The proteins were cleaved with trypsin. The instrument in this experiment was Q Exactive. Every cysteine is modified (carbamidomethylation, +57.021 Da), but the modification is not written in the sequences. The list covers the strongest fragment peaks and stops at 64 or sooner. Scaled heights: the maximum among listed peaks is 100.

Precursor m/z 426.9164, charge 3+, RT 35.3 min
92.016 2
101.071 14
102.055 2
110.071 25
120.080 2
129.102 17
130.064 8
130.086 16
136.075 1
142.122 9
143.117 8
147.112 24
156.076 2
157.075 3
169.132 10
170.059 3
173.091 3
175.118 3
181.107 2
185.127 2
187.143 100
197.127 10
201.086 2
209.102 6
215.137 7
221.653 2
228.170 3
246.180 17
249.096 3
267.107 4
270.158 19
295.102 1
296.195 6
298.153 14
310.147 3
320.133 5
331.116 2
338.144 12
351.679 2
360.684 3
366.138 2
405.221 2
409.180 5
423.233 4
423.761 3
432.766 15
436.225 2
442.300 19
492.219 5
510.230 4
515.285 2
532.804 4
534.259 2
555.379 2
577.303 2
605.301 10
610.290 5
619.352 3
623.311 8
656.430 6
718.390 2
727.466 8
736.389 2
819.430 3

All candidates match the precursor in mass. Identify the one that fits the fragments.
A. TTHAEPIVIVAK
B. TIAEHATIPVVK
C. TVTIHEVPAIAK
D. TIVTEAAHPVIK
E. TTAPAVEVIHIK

TIAEHATIPVVK (B). Matched b and y fragment ions: 1 for A, 11 for B, 1 for C, 3 for D and 1 for E.

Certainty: 99%
Peak annotations: 102.055 (immonium E), 110.071 (immonium H), 129.102 (y(1)-H2O), 130.086 (y(1)-NH3), 147.112 (y(1)), 173.091 (internal-AT), 181.107 (internal-HA-CO), 185.127 (internal-IA), 187.143 (a(2)), 197.127 (b(2)-H2O), 201.086 (internal-AE), 209.102 (internal-HA), 215.137 (b(2)), 221.653 (y(4)^2), 228.170 (y(2)-H2O), 246.180 (y(2)), 249.096 (internal-EH-H2O), 267.107 (internal-EH), 296.195 (internal-PVV), 310.147 (internal-HAT), 320.133 (internal-AEH-H2O), 338.144 (internal-AEH), 409.180 (internal-AEHA), 423.233 (internal-HATI), 423.761 (y(8)-H2O^2), 432.766 (y(8)^2), 442.300 (y(4)), 532.804 (y(10)^2), 534.259 (b(5)-H2O), 555.379 (y(5)), 605.301 (b(6)-H2O), 623.311 (b(6)), 656.430 (y(6)), 727.466 (y(7)), 819.430 (b(8)-H2O)